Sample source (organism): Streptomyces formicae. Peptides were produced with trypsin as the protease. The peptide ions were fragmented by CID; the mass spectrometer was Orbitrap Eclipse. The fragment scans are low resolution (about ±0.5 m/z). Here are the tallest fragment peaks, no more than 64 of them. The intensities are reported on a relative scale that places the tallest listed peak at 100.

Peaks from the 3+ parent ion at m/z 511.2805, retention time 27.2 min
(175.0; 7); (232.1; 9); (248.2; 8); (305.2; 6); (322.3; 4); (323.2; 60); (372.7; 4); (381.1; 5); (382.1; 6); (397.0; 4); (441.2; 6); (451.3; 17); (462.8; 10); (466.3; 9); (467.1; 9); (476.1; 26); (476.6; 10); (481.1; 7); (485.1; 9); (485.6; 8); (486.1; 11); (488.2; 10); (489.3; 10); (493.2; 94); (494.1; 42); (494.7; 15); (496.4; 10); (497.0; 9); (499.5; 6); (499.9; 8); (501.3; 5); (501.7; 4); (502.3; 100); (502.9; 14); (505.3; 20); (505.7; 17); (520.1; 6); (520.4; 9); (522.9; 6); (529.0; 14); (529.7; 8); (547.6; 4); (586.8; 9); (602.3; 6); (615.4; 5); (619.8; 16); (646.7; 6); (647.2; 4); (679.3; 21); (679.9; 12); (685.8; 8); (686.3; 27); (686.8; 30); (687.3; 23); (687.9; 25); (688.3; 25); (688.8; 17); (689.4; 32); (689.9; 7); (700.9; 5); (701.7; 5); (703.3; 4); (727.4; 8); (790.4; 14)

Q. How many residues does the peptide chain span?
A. 12 amino acid residues.

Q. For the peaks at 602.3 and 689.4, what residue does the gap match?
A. Between the peaks lies a gap of 87.1, matching serine (S), for which the residue mass is 87.0.

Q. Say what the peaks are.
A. 175.0 = y1 +R, 488.2 = y4 +QGQ, 602.3 = y6 +GG, 689.4 = y7 +S, 494.7 = b7^2, 522.9 = b8^2 +G, 586.8 = b9^2 +Q, 679.3 = b11^2 +GQ, 727.4 = b4-NH3, 505.3 = p-H2O^3

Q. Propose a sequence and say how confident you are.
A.
* [+304.2071]-RPGEVSGGQGQR (99%)